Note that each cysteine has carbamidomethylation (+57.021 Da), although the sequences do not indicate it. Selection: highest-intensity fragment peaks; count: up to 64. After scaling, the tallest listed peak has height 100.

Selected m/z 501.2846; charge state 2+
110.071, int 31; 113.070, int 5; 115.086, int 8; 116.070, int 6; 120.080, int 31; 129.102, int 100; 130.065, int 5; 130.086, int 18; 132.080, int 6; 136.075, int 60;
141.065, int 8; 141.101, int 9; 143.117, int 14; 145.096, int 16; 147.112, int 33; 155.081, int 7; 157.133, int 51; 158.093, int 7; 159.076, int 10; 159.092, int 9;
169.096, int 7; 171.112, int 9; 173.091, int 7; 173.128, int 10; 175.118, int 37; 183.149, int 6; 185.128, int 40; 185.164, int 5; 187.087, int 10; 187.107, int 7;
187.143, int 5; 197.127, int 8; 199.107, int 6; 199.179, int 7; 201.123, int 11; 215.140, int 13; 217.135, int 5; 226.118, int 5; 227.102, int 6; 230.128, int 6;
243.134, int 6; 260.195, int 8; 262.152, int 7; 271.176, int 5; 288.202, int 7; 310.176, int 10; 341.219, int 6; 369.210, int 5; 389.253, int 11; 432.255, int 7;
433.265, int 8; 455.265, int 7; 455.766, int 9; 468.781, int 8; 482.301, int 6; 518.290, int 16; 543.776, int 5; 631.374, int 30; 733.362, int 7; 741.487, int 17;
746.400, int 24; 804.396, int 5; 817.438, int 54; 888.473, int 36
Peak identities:
mz,ion
175.118,y1 +R
288.202,y2 +I
389.253,y3 +T
518.290,y4 +E
631.374,y5 +L
746.400,y6 +D
817.438,y7 +A
888.473,y8 +A
185.128,b2 +LA
158.093,y1-NH3
271.176,y2-NH3
157.133,a2
Ranking: {"LAADLETIR": "very high, 99%"}
Modifications: none; Chemical formula: C43H76N12O15; Residues the ladder does not order: none

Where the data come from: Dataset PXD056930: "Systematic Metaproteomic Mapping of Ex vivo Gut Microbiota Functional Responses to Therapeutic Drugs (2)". For digestion, trypsin was used. Data were collected with HCD fragmentation on Orbitrap Exploris 480.